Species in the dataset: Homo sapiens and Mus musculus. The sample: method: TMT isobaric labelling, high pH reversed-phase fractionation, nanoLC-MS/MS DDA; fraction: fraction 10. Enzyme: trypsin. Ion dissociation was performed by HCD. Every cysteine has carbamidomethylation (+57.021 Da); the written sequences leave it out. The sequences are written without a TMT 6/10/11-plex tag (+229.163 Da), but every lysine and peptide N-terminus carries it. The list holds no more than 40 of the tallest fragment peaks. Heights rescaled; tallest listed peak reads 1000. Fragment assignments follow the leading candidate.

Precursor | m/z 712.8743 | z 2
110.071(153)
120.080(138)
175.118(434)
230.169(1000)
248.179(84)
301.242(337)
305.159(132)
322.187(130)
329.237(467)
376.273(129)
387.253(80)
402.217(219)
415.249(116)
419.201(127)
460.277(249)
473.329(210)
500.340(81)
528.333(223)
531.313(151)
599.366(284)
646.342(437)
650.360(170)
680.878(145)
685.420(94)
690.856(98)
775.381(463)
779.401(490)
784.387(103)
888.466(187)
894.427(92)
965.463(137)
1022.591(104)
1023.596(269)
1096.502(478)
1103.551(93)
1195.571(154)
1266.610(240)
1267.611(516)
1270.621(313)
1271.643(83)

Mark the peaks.
y1 +R: 175.118
y2 +F: 322.187
y5 +LTN: 650.360
y6 +E: 779.401
y7 +D: 894.427
y8 +A: 965.463
y9 +M: 1096.502
b1 +V: 329.237
b2 +M: 460.277
b3 +A: 531.313
b4 +D: 646.342
b5 +E: 775.381
b6 +L: 888.466
b8 +TN: 1103.551
y2-NH3: 305.159
y3-NH3: 419.201
a1: 301.242
immonium F: 120.080
whole tag: 230.169

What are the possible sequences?
VMADELTNFR
P(correct): 0.99

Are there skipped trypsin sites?
None present.